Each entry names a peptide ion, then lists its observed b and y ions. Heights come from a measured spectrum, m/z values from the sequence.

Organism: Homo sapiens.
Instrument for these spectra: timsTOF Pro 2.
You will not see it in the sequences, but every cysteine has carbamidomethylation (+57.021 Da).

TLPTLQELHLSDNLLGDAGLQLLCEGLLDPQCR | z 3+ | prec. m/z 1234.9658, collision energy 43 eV
productMz 335.150 | rel_int 10 | ion y2
productMz 463.208 | rel_int 11 | ion y3
productMz 526.324 | rel_int 11 | ion b5
productMz 560.261 | rel_int 100 | ion y4
productMz 624.279 | rel_int 23 | ion y10 2+
productMz 675.288 | rel_int 27 | ion y5
productMz 788.372 | rel_int 40 | ion y6
productMz 801.392 | rel_int 22 | ion y13 2+
productMz 886.445 | rel_int 10 | ion y15 2+
productMz 901.456 | rel_int 15 | ion y7
productMz 958.477 | rel_int 5 | ion y8
productMz 966.507 | rel_int 12 | ion b18 2+
productMz 1007.988 | rel_int 13 | ion y18 2+
productMz 1051.560 | rel_int 5 | ion b20 2+
productMz 1064.530 | rel_int 10 | ion y19 2+
productMz 1087.520 | rel_int 15 | ion y9
productMz 1172.131 | rel_int 28 | ion b22 2+
productMz 1178.093 | rel_int 5 | ion y21 2+
productMz 1228.673 | rel_int 5 | ion b23 2+
productMz 1235.607 | rel_int 17 | ion y22 2+
productMz 1247.551 | rel_int 22 | ion y10
productMz 1335.665 | rel_int 5 | ion y24 2+
productMz 1360.635 | rel_int 10 | ion y11
productMz 1373.210 | rel_int 25 | ion b25 2+
productMz 1401.721 | rel_int 11 | ion b26 2+
productMz 1404.194 | rel_int 10 | ion y25 2+
productMz 1458.263 | rel_int 6 | ion b27 2+
productMz 1460.736 | rel_int 21 | ion y26 2+
productMz 1473.719 | rel_int 15 | ion y12
productMz 1514.805 | rel_int 11 | ion b28 2+
productMz 1572.318 | rel_int 21 | ion b29 2+
productMz 1575.838 | rel_int 15 | ion b14
productMz 1589.287 | rel_int 18 | ion y28 2+
productMz 1620.845 | rel_int 12 | ion b30 2+
productMz 1688.922 | rel_int 18 | ion b15

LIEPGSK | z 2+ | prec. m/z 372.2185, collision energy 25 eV
productMz 234.145 | rel_int 100 | ion y2
productMz 291.166 | rel_int 11 | ion y3
productMz 388.219 | rel_int 86 | ion y4
productMz 517.262 | rel_int 45 | ion y5
productMz 597.324 | rel_int 11 | ion b6
productMz 630.346 | rel_int 57 | ion y6

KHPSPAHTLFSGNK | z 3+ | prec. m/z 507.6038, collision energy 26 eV
productMz 428.725 | rel_int 31 | ion b8 2+
productMz 450.246 | rel_int 12 | ion b4
productMz 536.283 | rel_int 100 | ion y10 2+
productMz 552.278 | rel_int 69 | ion y5
productMz 579.799 | rel_int 48 | ion y11 2+
productMz 628.325 | rel_int 43 | ion y12 2+
productMz 665.362 | rel_int 46 | ion y6
productMz 766.409 | rel_int 61 | ion y7
productMz 903.468 | rel_int 60 | ion y8
productMz 1071.558 | rel_int 12 | ion y10
productMz 1158.590 | rel_int 61 | ion y11

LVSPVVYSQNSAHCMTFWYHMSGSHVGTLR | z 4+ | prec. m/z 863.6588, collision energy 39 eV
productMz 213.160 | rel_int 35 | ion b2
productMz 300.192 | rel_int 65 | ion b3
productMz 397.245 | rel_int 77 | ion b4
productMz 446.272 | rel_int 100 | ion y4
productMz 496.313 | rel_int 40 | ion b5
productMz 522.766 | rel_int 24 | ion y10 2+
productMz 545.341 | rel_int 43 | ion y5
productMz 591.296 | rel_int 67 | ion y11 2+
productMz 595.381 | rel_int 10 | ion b6
productMz 672.828 | rel_int 46 | ion y12 2+
productMz 682.399 | rel_int 44 | ion y6
productMz 765.867 | rel_int 13 | ion y13 2+
productMz 769.432 | rel_int 41 | ion y7
productMz 826.453 | rel_int 23 | ion y8
productMz 913.485 | rel_int 21 | ion y9
productMz 1035.461 | rel_int 11 | ion y17 2+
productMz 1044.526 | rel_int 27 | ion y10
productMz 1103.990 | rel_int 50 | ion y18 2+
productMz 1181.584 | rel_int 25 | ion y11
productMz 1240.046 | rel_int 64 | ion y21 2+
productMz 1304.076 | rel_int 11 | ion y22 2+
productMz 1344.648 | rel_int 23 | ion y12
productMz 1347.592 | rel_int 37 | ion y23 2+
productMz 1478.657 | rel_int 49 | ion y25 2+
productMz 1530.727 | rel_int 45 | ion y13

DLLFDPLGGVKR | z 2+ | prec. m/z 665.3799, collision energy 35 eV
productMz 342.202 | rel_int 86 | ion b3
productMz 516.325 | rel_int 100 | ion y5
productMz 726.462 | rel_int 69 | ion y7
productMz 841.489 | rel_int 31 | ion y8
productMz 988.557 | rel_int 48 | ion y9
productMz 1101.641 | rel_int 36 | ion y10

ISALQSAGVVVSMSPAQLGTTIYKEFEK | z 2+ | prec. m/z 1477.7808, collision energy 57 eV
productMz 513.303 | rel_int 89 | ion b5
productMz 552.266 | rel_int 30 | ion y4
productMz 827.462 | rel_int 41 | ion b9
productMz 843.425 | rel_int 100 | ion y6
productMz 926.531 | rel_int 67 | ion b10
productMz 1025.599 | rel_int 21 | ion b11

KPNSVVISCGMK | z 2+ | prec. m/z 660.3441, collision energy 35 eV
productMz 335.175 | rel_int 100 | ion y3
productMz 340.198 | rel_int 21 | ion b3
productMz 427.230 | rel_int 65 | ion b4
productMz 495.205 | rel_int 43 | ion y4
productMz 526.298 | rel_int 9 | ion b5
productMz 582.237 | rel_int 96 | ion y5
productMz 625.367 | rel_int 21 | ion b6
productMz 695.321 | rel_int 9 | ion y6
productMz 738.451 | rel_int 50 | ion b7
productMz 794.390 | rel_int 46 | ion y7
productMz 980.490 | rel_int 26 | ion y9
productMz 1094.533 | rel_int 32 | ion y10
productMz 1191.586 | rel_int 38 | ion y11

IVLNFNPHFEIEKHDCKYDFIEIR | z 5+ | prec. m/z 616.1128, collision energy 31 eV
productMz 288.203 | rel_int 54 | ion y2
productMz 417.246 | rel_int 11 | ion y3
productMz 530.330 | rel_int 63 | ion y4
productMz 622.311 | rel_int 100 | ion y9 2+
productMz 677.398 | rel_int 94 | ion y5
productMz 679.824 | rel_int 55 | ion y10 2+
productMz 727.377 | rel_int 27 | ion b12 2+
productMz 748.354 | rel_int 58 | ion y11 2+
productMz 792.425 | rel_int 11 | ion y6
productMz 812.401 | rel_int 11 | ion y12 2+
productMz 933.464 | rel_int 23 | ion y14 2+
productMz 955.488 | rel_int 58 | ion y7
productMz 997.986 | rel_int 81 | ion y15 2+
productMz 1071.520 | rel_int 14 | ion y16 2+
productMz 1083.583 | rel_int 11 | ion y8
productMz 1140.049 | rel_int 53 | ion y17 2+
productMz 1188.576 | rel_int 11 | ion y18 2+
productMz 1243.614 | rel_int 61 | ion y9
productMz 1319.131 | rel_int 29 | ion y20 2+
productMz 1495.700 | rel_int 48 | ion y11

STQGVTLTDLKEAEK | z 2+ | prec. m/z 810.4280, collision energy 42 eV
productMz 317.146 | rel_int 25 | ion b3
productMz 374.167 | rel_int 47 | ion b4
productMz 473.235 | rel_int 90 | ion b5
productMz 476.235 | rel_int 100 | ion y4
productMz 574.283 | rel_int 45 | ion b6
productMz 832.441 | rel_int 53 | ion y7
productMz 933.489 | rel_int 90 | ion y8
productMz 1046.573 | rel_int 49 | ion y9
productMz 1147.620 | rel_int 47 | ion y10
productMz 1303.710 | rel_int 55 | ion y12

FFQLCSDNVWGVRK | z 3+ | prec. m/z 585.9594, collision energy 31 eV
productMz 295.144 | rel_int 31 | ion b2
productMz 459.304 | rel_int 26 | ion y4
productMz 487.264 | rel_int 21 | ion y8 2+
productMz 530.780 | rel_int 37 | ion y9 2+
productMz 536.287 | rel_int 27 | ion b4
productMz 610.796 | rel_int 100 | ion y10 2+
productMz 645.383 | rel_int 23 | ion y5
productMz 667.338 | rel_int 38 | ion y11 2+
productMz 804.901 | rel_int 37 | ion y13 2+
productMz 973.521 | rel_int 10 | ion y8